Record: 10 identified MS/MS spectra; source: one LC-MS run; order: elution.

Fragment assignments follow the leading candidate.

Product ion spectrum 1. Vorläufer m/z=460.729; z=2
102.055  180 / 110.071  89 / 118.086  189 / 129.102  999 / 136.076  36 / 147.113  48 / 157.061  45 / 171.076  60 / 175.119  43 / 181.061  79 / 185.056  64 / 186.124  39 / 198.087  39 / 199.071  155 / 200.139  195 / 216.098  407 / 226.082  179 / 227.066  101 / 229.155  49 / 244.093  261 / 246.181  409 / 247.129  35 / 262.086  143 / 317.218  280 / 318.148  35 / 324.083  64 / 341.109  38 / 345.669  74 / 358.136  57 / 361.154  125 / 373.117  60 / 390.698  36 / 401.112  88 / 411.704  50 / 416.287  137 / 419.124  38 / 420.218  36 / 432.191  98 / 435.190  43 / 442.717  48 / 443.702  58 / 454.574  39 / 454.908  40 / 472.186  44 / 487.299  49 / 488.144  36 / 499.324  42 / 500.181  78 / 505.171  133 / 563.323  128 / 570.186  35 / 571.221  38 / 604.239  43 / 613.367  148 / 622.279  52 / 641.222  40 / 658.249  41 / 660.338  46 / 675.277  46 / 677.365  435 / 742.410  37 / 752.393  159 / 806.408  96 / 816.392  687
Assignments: 118.086 -> y1, 246.181 -> y2, 317.218 -> y3, 416.287 -> y4, 563.323 -> y5, 677.365 -> y6, 806.408 -> y7, 244.093 -> b2, 358.136 -> b3, 505.171 -> b4, 604.239 -> b5, 675.277 -> b6, 229.155 -> y2-NH3, 499.324 -> y5-CH4SO, 613.367 -> y6-CH4SO, 660.338 -> y6-NH3, 742.410 -> y7-CH4SO, 226.082 -> b2-H2O, 227.066 -> b2-NH3, 341.109 -> b3-NH3, 488.144 -> b4-NH3, 658.249 -> b6-NH3, 216.098 -> a2, 200.139 -> internal-AK, 262.086 -> internal-NM[+15.9949], 318.148 -> internal-M[+15.9949]VA, 361.154 -> internal-NM[+15.9949]V, 432.191 -> internal-NM[+15.9949]VA, 102.055 -> imm E
Plausible peptides:
1. NENM[+15.9949]VAKV (secure)
Bonds covered: 7 of 7 | Protein: Large ribosomal subunit protein uL1 (RPL10A, P62906) | Neutral mass: 919.443 Da

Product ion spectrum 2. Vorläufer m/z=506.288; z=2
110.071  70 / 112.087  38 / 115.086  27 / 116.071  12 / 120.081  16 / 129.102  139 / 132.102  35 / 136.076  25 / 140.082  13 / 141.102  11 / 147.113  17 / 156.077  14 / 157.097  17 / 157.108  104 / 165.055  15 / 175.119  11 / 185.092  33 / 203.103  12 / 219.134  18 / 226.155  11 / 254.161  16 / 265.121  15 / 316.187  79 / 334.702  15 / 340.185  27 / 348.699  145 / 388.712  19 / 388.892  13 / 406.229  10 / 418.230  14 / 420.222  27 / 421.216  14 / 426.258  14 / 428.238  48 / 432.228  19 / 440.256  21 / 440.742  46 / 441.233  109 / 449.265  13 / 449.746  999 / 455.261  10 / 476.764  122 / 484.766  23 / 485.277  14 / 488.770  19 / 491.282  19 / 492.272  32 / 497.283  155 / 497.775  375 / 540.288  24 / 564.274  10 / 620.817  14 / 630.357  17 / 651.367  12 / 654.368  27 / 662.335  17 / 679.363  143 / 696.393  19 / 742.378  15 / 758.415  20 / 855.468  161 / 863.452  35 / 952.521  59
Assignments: 132.102 -> y1, 219.134 -> y2, 316.187 -> y3, 630.357 -> y6, 758.415 -> y7, 855.468 -> y8, 428.238 -> y8 2+, 254.161 -> b2, 540.288 -> b5, 696.393 -> b6, 348.699 -> b6 2+, 440.742 -> b8 2+, 455.261 -> y4-NH3, 679.363 -> b6-NH3, 340.185 -> b6-NH3 2+, 388.712 -> b7-NH3 2+, 863.452 -> b8-NH3, 432.228 -> b8-NH3 2+, 497.283 -> p-H2O 2+, 497.775 -> p-NH3 2+, 112.087 -> imm R-NH3
Plausible peptides:
1. RPQSARPSI (secure)
Bonds covered: 7 of 8 | Protein: Erbin (ERBIN, Q96RT1) | Neutral mass: 1010.561 Da

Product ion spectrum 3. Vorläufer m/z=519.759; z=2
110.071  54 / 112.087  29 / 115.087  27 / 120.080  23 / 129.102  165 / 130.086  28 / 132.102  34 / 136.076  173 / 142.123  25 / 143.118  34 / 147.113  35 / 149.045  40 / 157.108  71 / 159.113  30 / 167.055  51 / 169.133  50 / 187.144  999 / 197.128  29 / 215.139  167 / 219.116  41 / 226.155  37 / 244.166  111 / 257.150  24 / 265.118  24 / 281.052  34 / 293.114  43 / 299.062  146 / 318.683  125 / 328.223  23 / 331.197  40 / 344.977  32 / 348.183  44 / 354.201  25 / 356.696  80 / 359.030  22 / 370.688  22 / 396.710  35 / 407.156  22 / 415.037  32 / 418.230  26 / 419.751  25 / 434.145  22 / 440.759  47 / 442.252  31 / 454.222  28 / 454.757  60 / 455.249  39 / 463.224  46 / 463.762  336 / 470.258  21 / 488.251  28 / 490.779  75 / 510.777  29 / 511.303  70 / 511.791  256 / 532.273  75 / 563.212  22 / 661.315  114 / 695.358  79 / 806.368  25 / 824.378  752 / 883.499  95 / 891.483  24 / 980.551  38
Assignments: 147.113 -> y1, 244.166 -> y2, 331.197 -> y3, 418.230 -> y4, 532.273 -> y5, 661.315 -> y6, 824.378 -> y7, 215.139 -> b2, 129.102 -> y1-H2O, 130.086 -> y1-NH3, 226.155 -> y2-H2O, 806.368 -> y7-H2O, 197.128 -> b2-H2O, 187.144 -> a2, 265.118 -> internal-YE-CO, 293.114 -> internal-YE, 407.156 -> internal-YEN, 136.076 -> imm Y
Plausible peptides:
1. TIYENSSPK (secure)
Bonds covered: 7 of 8 | Protein: Protocadherin Fat 2 (FAT2, Q9NYQ8) | Neutral mass: 1037.503 Da

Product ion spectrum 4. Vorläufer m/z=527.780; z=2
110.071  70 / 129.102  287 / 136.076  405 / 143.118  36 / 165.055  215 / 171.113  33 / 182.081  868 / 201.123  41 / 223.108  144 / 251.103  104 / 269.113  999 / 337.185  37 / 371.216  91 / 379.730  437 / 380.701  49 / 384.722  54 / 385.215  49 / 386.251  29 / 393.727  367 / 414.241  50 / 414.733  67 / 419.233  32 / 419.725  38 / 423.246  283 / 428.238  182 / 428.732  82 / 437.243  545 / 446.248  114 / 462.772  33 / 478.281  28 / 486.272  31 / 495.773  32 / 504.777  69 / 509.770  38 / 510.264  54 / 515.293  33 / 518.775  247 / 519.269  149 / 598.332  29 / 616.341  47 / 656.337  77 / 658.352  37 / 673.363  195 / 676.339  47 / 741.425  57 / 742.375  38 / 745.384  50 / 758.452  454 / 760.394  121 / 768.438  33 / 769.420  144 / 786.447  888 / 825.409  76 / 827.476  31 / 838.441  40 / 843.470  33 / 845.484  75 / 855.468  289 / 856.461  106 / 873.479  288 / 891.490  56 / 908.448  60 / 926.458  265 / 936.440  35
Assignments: 182.081 -> y1, 269.113 -> y2, 825.409 -> y7, 926.458 -> y8, 386.251 -> b3, 515.293 -> b4, 616.341 -> b5, 673.363 -> b6, 337.185 -> b6 2+, 786.447 -> b7, 393.727 -> b7 2+, 873.479 -> b8, 437.243 -> b8 2+, 251.103 -> y2-H2O, 908.448 -> y8-H2O, 598.332 -> b5-H2O, 656.337 -> b6-NH3, 768.438 -> b7-H2O, 769.420 -> b7-NH3, 384.722 -> b7-H2O 2+, 385.215 -> b7-NH3 2+, 855.468 -> b8-H2O, 428.238 -> b8-H2O 2+, 428.732 -> b8-NH3 2+, 758.452 -> a7, 845.484 -> a8, 518.775 -> p-H2O 2+, 519.269 -> p-NH3 2+, 143.118 -> internal-GL-CO, 171.113 -> internal-GL, 201.123 -> internal-LS, 136.076 -> imm Y
Plausible peptides:
1. KTRETGLSY (secure)
Bonds covered: 8 of 8 | Protein: Origin recognition complex subunit 1 (ORC1, Q13415) | Neutral mass: 1053.545 Da

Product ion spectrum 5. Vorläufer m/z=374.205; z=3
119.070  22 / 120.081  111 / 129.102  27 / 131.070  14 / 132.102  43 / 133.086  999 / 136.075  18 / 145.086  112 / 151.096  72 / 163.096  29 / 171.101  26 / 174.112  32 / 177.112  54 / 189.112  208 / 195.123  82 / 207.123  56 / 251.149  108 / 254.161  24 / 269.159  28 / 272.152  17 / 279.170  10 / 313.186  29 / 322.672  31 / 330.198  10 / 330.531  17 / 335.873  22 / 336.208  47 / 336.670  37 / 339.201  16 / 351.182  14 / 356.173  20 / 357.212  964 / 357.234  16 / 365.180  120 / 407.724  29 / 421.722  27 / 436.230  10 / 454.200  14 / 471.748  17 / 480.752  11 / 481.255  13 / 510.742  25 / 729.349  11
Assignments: 132.102 -> y1, 279.170 -> y2, 254.161 -> b2, 336.670 -> b6 2+, 729.349 -> b7, 365.180 -> b7 2+, 421.722 -> b8 2+, 119.070 -> b2-NH3 2+, 356.173 -> b7-H2O 2+, 120.081 -> imm F
Plausible peptides:
1. RPHGSHGLFL (probable)
Bonds covered: 5 of 9 | Protein: GPI-anchor transamidase component GPAA1 (GPAA1, O43292) | Neutral mass: 1119.593 Da

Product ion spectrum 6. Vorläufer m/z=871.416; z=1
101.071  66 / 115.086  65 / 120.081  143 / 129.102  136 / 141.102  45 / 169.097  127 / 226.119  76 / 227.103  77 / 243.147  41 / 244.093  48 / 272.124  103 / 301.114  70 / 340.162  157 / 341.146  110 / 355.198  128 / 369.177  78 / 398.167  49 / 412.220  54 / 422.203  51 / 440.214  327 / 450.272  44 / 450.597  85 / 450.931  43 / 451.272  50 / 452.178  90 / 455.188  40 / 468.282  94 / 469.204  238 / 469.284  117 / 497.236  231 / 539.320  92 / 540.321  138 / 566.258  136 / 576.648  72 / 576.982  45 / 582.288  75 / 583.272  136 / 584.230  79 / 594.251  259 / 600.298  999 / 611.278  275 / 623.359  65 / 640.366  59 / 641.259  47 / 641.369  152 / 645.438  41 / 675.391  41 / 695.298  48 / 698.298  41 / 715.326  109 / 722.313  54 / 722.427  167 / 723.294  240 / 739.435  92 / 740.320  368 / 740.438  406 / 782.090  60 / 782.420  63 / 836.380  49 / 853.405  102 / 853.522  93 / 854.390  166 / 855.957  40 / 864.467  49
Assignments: 600.298 -> y6, 715.326 -> y7, 272.124 -> b3, 369.177 -> b4, 440.214 -> b5, 497.236 -> b6, 611.278 -> b7, 740.320 -> b8, 582.288 -> y6-H2O, 583.272 -> y6-NH3, 698.298 -> y7-NH3, 422.203 -> b5-H2O, 594.251 -> b7-NH3, 722.313 -> b8-H2O, 723.294 -> b8-NH3, 129.102 -> a2, 412.220 -> a5, 853.405 -> p-H2O, 854.390 -> p-NH3, 141.102 -> internal-PA-CO, 169.097 -> internal-PA, 226.119 -> internal-PAG, 244.093 -> internal-NE, 301.114 -> internal-GNE, 340.162 -> internal-PAGN, 341.146 -> internal-GDPA, 469.204 -> internal-PAGNE
Plausible peptides:
1. VGDPAGNEL (secure)
Bonds covered: 7 of 8 | Protein: tRNA-dihydrouridine(47) synthase [NAD(P)(+)]-like (DUS3L, Q96G46) | Neutral mass: 870.409 Da

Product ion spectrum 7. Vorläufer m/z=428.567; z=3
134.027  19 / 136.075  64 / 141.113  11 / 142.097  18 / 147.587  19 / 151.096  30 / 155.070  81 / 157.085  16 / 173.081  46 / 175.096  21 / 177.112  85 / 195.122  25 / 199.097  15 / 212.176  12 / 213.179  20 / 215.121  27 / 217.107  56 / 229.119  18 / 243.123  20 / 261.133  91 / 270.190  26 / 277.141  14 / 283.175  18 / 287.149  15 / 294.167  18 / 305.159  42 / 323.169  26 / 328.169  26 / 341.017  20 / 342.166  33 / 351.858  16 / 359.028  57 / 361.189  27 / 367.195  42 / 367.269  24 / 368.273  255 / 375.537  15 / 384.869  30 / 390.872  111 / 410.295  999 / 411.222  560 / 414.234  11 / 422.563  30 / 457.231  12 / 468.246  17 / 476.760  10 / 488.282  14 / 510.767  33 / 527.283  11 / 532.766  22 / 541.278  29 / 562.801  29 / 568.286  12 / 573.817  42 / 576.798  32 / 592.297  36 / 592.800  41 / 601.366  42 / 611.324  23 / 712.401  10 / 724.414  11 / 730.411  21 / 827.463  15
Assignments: 488.282 -> y4, 601.366 -> y5, 730.411 -> y6, 827.463 -> y7, 414.234 -> y7 2+, 573.817 -> y9 2+, 294.167 -> b2, 147.587 -> b2 2+, 457.231 -> b3, 229.119 -> b3 2+, 342.166 -> b5 2+, 476.760 -> b7 2+, 541.278 -> b8 2+, 576.798 -> b9 2+, 712.401 -> y6-H2O, 277.141 -> b2-NH3, 468.246 -> b7-NH3 2+, 532.766 -> b8-NH3 2+, 568.286 -> b9-NH3 2+, 422.563 -> p-H2O 3+, 136.075 -> imm Y
Plausible peptides:
1. HRYPELREAL (probable)
Bonds covered: 9 of 9 | Protein: Carboxypeptidase E (CPE, P16870) | Neutral mass: 1282.679 Da

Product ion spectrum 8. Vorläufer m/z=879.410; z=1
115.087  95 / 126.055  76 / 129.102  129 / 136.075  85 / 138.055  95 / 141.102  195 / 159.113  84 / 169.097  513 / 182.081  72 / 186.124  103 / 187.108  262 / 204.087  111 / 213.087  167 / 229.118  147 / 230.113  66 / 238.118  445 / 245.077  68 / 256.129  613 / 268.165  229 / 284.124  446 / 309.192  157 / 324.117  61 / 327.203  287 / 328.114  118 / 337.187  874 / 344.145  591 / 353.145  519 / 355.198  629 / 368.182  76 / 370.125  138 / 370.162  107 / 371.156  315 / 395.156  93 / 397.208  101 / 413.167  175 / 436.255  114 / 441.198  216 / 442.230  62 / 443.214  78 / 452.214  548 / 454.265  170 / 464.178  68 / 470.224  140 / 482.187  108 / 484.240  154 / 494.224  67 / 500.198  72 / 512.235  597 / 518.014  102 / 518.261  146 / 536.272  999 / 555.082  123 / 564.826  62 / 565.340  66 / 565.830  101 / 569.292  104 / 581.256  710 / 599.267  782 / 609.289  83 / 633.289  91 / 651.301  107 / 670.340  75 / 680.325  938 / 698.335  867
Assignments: 182.081 -> y1, 368.182 -> y3, 536.272 -> y5, 651.301 -> y6, 229.118 -> b2, 344.145 -> b3, 441.198 -> b4, 512.235 -> b5, 599.267 -> b6, 698.335 -> b7, 518.261 -> y5-H2O, 633.289 -> y6-H2O, 494.224 -> b5-H2O, 581.256 -> b6-H2O, 680.325 -> b7-H2O, 484.240 -> a5, 670.340 -> a7, 141.102 -> internal-PA-CO, 159.113 -> internal-SV-CO, 169.097 -> internal-PA, 187.108 -> internal-SV, 213.087 -> internal-DP, 238.118 -> internal-PAS-H2O, 245.077 -> internal-ED, 256.129 -> internal-PAS, 284.124 -> internal-DPA, 355.198 -> internal-PASV, 371.156 -> internal-DPAS, 413.167 -> internal-EDPA, 136.075 -> imm Y
Plausible peptides:
1. VEDPASVY (secure)
Bonds covered: 6 of 7 | Protein: Serine/threonine-protein kinase RIO2 (RIOK2, Q9BVS4) | Neutral mass: 878.403 Da

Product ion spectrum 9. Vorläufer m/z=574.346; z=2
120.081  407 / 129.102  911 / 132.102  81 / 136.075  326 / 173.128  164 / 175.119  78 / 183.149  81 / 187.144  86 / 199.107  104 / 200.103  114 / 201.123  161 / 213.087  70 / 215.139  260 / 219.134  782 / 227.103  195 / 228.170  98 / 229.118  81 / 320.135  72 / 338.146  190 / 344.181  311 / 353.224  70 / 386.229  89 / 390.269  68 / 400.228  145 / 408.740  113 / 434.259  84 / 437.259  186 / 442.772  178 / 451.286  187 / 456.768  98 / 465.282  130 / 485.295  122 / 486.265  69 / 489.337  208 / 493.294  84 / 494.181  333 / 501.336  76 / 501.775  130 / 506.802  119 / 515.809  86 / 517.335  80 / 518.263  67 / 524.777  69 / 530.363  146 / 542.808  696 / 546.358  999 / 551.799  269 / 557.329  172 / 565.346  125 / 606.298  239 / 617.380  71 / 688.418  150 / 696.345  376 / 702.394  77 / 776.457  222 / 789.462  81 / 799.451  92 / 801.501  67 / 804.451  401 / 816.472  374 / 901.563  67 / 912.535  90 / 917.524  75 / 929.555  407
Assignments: 219.134 -> y2, 228.170 -> b2, 617.380 -> b5, 688.418 -> b6, 816.472 -> b7, 408.740 -> b7 2+, 929.555 -> b8, 465.282 -> b8 2+, 515.809 -> b9 2+, 201.123 -> y2-H2O, 799.451 -> b7-NH3, 400.228 -> b7-NH3 2+, 912.535 -> b8-NH3, 456.768 -> b8-NH3 2+, 506.802 -> b9-H2O 2+, 901.563 -> a8, 565.346 -> p-H2O 2+, 120.081 -> imm F
Plausible peptides:
1. KVKNFAQLTV (secure)
Bonds covered: 6 of 9 | Protein: Replication factor C subunit 4 (RFC4, P35249) | Neutral mass: 1146.677 Da

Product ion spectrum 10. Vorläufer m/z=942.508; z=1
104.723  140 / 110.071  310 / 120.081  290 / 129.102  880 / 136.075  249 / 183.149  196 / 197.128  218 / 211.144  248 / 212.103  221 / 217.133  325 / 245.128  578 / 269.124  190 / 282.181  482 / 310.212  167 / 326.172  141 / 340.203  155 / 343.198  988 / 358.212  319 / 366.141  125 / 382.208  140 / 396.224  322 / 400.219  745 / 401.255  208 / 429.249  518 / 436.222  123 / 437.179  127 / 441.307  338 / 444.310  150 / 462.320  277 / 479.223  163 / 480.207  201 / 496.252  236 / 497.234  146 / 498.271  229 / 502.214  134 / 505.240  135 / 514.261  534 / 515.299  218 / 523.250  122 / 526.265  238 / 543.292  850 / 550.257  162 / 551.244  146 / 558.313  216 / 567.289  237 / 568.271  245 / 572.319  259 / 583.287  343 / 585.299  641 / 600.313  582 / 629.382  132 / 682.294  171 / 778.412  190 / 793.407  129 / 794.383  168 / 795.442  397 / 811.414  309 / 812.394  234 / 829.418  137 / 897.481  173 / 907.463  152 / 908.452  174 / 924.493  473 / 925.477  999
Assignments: 343.198 -> y3, 400.219 -> y4, 514.261 -> y5, 585.299 -> y6, 795.442 -> y8, 245.128 -> b2, 358.212 -> b3, 429.249 -> b4, 543.292 -> b5, 600.313 -> b6, 811.414 -> b8, 382.208 -> y4-H2O, 497.234 -> y5-NH3, 568.271 -> y6-NH3, 778.412 -> y8-NH3, 526.265 -> b5-NH3, 583.287 -> b6-NH3, 794.383 -> b8-NH3, 217.133 -> a2, 401.255 -> a4, 515.299 -> a5, 572.319 -> a6, 924.493 -> p-H2O, 925.477 -> p-NH3, 183.149 -> internal-PI-CO, 211.144 -> internal-PI, 212.103 -> internal-PN, 269.124 -> internal-NGP, 282.181 -> internal-PIA, 396.224 -> internal-PIAN, 120.081 -> imm F
Plausible peptides:
1. FPIANGPNL (secure)
Bonds covered: 7 of 8 | Protein: Ubiquitin-protein ligase E3C (UBE3C, Q15386) | Neutral mass: 941.501 Da

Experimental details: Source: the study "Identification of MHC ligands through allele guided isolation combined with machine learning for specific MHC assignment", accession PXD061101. Origin (species): Homo sapiens. The study tests how the acetonitrile concentration used to elute MHC class I ligands from C18 cartridges changes which ligands are recovered, including modified peptides and allele-specific ligands. Immunoprecipitated MHC eluates from one cell line lysate were split and eluted with 5%, 20%, 35%, 50% acetonitrile or a sequential mix. The data also support a new MHC class I ligand prediction algorithm. W6/32 immunoprecipitation of MHC class I from CHAPS lysates, TFA elution, split onto C18 Sep-Pak with 5/20/35/50% ACN or sequential elution, C18 desalting; nanoLC (EASY-nLC 1200, C18-AQ, 44 min) on Orbitrap Exploris 480 / Q Exactive, DDA. Recorded for this sample: strain: LP-1; material: cell line MHC class I immunopeptides; extract: 35% acetonitrile C18 elution. The spectra come from peptides that were not subjected to protease digestion. The data were collected using HCD fragmentation.